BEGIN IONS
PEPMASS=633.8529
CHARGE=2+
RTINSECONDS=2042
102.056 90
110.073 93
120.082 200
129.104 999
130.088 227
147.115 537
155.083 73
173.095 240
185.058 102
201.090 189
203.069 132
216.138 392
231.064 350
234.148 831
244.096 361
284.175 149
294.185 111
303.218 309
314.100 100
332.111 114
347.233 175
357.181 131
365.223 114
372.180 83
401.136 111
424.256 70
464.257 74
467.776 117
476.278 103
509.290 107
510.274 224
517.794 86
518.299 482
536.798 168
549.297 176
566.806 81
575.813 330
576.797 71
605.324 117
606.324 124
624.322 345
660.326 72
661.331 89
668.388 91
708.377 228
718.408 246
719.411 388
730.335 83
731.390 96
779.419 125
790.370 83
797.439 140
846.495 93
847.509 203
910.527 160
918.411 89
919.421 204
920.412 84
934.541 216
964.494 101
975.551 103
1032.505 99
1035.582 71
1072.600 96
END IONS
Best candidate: DQIIEHLDKR (confidence 90%)
PTMs: none; Elemental formula: C54H91N17O18; Calculated mass: 1265.6728 Da; Mass error: +14.6 ppm; Cleavages seen: 5 of 9; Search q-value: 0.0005; Measured neutral mass: 1265.691 Da
Identified fragments: E immonium = 102.056, H immonium = 110.073, b2 = 244.096, y2 = 303.218, b3 = 357.181, y5 = 668.388, y6-H2O = 779.419, y6 = 797.439, y7 = 910.527, b8 = 964.494
Further peaks fit a co-eluting peptide: DDTSKLEEISK (2+), giving y1 = 147.115, b2 = 231.064, y2 = 234.148, b3 = 332.111, y3 = 347.233, y4 = 476.278, y5 = 605.324, b6 = 660.326, y6 = 718.408, b8 = 918.411

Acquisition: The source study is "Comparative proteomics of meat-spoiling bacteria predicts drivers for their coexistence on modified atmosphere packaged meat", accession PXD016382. Experimental condition: material: bacterial cells; medium: meat simulation medium; time: exponential growth phase. Proteolytic enzyme: trypsin. The spectra come from Q Exactive HF-X, and fragmentation was by HCD.